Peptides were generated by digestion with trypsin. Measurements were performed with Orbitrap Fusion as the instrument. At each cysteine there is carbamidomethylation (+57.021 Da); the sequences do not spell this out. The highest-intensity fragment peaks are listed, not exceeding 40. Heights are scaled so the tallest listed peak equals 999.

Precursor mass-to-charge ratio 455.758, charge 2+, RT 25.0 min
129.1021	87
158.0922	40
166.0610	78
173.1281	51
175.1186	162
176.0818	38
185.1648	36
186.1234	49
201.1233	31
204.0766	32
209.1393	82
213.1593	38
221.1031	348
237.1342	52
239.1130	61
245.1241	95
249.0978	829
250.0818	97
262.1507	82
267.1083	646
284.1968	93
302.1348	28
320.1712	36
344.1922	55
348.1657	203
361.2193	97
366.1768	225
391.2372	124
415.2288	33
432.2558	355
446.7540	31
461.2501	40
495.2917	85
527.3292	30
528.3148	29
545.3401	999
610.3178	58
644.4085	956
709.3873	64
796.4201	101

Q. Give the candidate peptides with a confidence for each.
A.
  EHVLAVSR | very strong, 99%

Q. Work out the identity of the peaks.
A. 158.0922 -> y1-NH3 | 175.1186 -> y1 | 185.1648 -> int(VL-CO) | 209.1393 -> int(HV-CO) | 213.1593 -> int(VL) | 237.1342 -> int(HV) | 239.1130 -> a2 | 245.1241 -> y2-NH3 | 249.0978 -> b2-H2O | 262.1507 -> y2 | 267.1083 -> b2 | 284.1968 -> int(VLA) | 344.1922 -> y3-NH3 | 348.1657 -> b3-H2O | 361.2193 -> y3 | 366.1768 -> b3 | 391.2372 -> y7(2+) | 415.2288 -> y4-NH3 | 432.2558 -> y4 | 446.7540 -> precursor-H2O(2+) | 461.2501 -> b4-H2O | 527.3292 -> y5-H2O | 528.3148 -> y5-NH3 | 545.3401 -> y5 | 644.4085 -> y6